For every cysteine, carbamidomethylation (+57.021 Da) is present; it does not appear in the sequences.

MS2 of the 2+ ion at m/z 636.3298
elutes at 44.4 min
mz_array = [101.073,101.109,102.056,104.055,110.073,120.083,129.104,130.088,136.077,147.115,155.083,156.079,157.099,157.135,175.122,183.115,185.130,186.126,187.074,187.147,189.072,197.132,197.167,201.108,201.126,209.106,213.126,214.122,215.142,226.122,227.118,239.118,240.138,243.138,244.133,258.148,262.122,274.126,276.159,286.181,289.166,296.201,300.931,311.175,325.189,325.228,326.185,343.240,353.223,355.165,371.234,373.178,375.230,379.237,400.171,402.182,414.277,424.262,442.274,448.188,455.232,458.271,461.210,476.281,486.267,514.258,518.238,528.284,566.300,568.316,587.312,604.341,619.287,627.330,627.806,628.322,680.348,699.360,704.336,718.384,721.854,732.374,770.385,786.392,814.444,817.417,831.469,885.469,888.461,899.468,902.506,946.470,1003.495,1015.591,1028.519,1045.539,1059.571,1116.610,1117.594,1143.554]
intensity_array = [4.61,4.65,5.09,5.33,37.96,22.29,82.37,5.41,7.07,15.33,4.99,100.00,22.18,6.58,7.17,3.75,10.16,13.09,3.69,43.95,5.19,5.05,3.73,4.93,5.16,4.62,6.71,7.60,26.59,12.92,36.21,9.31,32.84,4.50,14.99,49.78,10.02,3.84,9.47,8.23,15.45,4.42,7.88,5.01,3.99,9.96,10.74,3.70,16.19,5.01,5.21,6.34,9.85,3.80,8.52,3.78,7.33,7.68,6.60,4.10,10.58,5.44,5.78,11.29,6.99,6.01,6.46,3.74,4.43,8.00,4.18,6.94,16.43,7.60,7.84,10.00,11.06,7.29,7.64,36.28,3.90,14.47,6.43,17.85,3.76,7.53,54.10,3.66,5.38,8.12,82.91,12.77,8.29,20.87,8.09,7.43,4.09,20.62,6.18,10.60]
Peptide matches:
#1 KDELSMIEVAH [99%]
PTMs: none; Calculated monoisotopic mass: 1270.6227 Da; Mass error: +17.5 ppm; Share of listed intensity explained: 29%; From protein: Probable DNA-directed RNA polymerase subunit delta (rpoE, A0AAW8RCF8); Location: 11-21; Organism: Carnobacterium divergens; Precursor neutral mass: 1270.645 Da
Identified fragments:
- y1, 156.079
- y2, 227.118
- y3, 326.185
- y4, 455.232
- y5, 568.316
- y6, 699.360
- y7, 786.392
- y8, 899.468
- y9, 1028.519
- y10, 1143.554
- b2, 244.133
- b3, 373.178
- b4, 486.267
- b6, 704.336
- b7, 817.417
- b8, 946.470
- b9, 1045.539
- y2-H2O, 209.106
- b2-H2O, 226.122
- b3-H2O, 355.165
- a1, 101.109
- prec-H2O^2+, 627.330
- prec-NH3^2+, 627.806
- internal-ELSM, 461.210
- immonium E, 102.056
- immonium M, 104.055
- immonium H, 110.073

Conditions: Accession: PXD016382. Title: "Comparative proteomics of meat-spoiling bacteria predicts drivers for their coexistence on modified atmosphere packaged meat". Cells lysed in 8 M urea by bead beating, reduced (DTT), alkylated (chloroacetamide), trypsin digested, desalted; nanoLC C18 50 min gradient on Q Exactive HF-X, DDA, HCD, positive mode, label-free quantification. Sample details: material: bacterial cells; medium: meat simulation medium; time: exponential growth phase. Enzyme: trypsin. The instrument in this experiment was Q Exactive HF-X; ions were fragmented by HCD.